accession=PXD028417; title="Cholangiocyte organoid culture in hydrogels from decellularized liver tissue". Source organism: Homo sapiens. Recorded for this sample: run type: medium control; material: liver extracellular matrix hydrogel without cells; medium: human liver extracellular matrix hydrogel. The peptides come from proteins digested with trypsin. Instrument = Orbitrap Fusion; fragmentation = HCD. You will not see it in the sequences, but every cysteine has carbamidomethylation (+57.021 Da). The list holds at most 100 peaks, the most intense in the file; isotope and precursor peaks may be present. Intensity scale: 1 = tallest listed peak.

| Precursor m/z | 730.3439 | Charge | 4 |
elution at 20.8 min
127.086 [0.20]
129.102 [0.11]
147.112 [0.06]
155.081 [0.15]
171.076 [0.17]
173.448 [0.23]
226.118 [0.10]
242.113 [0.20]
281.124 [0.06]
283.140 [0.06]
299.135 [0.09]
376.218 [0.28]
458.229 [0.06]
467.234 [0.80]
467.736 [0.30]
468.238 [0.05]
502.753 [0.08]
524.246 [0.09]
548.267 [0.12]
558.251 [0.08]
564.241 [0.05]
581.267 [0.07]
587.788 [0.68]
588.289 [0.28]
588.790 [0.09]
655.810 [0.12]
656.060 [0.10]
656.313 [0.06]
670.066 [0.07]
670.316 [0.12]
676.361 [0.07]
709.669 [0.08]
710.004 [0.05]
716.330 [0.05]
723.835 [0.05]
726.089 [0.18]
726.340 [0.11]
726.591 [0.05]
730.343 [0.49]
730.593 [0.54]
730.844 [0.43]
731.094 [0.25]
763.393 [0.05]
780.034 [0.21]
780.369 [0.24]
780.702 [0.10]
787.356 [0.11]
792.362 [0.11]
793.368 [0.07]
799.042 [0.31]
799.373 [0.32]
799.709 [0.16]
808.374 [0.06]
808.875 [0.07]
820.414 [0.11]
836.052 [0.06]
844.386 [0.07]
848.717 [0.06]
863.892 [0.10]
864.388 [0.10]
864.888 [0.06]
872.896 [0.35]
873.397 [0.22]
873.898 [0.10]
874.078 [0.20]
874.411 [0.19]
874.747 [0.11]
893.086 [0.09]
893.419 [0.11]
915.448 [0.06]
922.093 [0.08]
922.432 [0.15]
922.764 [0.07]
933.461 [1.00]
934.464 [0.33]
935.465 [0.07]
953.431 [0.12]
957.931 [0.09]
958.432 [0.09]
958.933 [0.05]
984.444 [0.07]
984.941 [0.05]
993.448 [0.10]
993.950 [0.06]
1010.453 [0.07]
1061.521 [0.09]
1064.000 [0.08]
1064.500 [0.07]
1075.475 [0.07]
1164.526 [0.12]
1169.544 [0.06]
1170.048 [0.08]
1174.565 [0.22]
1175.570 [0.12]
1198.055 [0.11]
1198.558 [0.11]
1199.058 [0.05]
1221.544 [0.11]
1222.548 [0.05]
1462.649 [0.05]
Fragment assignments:
- 147.112: y1
- 376.218: y4
- 548.267: y6
- 676.361: y7
- 763.393: y8
- 820.414: y9
- 933.461: y10
- 467.234: y10++
- 502.753: y11++
- 1061.521: y12
- 1174.565: y13
- 587.788: y13++
- 1064.000: y23++
- 709.669: y23+++
- 1169.544: y26++
- 780.034: y26+++
- 1198.055: y27++
- 799.042: y27+++
- 874.078: y29+++
- 893.086: y30+++
- 670.066: y30++++
- 922.093: y31+++
- 155.081: b2
- 242.113: b3
- 299.135: b4
- 524.246: b6
- 581.267: b7
- 792.362: b10
- 1075.475: b13
- 808.374: b19++
- 872.896: b20++
- 957.931: b22++
- 993.448: b23++
- 129.102: y1-H2O
- 915.448: y10-H2O
- 458.229: y10-H2O++
- 281.124: b4-H2O
- 564.241: b7-NH3
- 670.316: b16-H2O++
- 863.892: b20-H2O++
- 984.444: b23-H2O++
- 127.086: a2
- 726.089: precursor-NH3++++
- 730.343: precursor++++
- 171.076: internal GP(ox)
- 226.118: internal PQ
- 283.140: internal GPQ
- 558.251: internal P(ox)GSKGD
- 467.736: y10++ isotope
- 468.238: y10++ 2nd isotope
- 588.289: y13++ isotope
- 588.790: y13++ 2nd isotope
- 710.004: y23+++ isotope
- 726.340: precursor-NH3++++ isotope
- 726.591: precursor-NH3++++ 2nd isotope
- 730.593: precursor++++ isotope
- 730.844: precursor++++ 2nd isotope
- 731.094: precursor++++ 3rd isotope
- 780.369: y26+++ isotope
- 780.702: y26+++ 2nd isotope
- 793.368: b10 isotope
- 799.373: y27+++ isotope
- 799.709: y27+++ 2nd isotope
- 808.875: b19++ isotope
- 864.388: b20-H2O++ isotope
- 864.888: b20-H2O++ 2nd isotope
- 873.397: b20++ isotope
- 873.898: b20++ 2nd isotope
- 874.411: y29+++ isotope
- 874.747: y29+++ 2nd isotope
- 893.419: y30+++ isotope
- 922.432: y31+++ isotope
- 922.764: y31+++ 2nd isotope
- 934.464: y10 isotope
- 935.465: y10 2nd isotope
- 958.432: b22++ isotope
- 958.933: b22++ 2nd isotope
- 984.941: b23-H2O++ isotope
- 993.950: b23++ isotope
- 1064.500: y23++ isotope
- 1170.048: y26++ isotope
- 1175.570: y13 isotope
- 1198.558: y27++ isotope
- 1199.058: y27++ 2nd isotope
Hits:
#1 GPSGPQGPGGP(ox)P(ox)GPKGNSGEP(ox)GAP(ox)GSKGDTGAK - favoured, 65%
#2 GPSGPQGPGGPP(ox)GP(ox)KGNSGEP(ox)GAP(ox)GSKGDTGAK - outside chance, 5%
Neutral mass: 2917.346 Da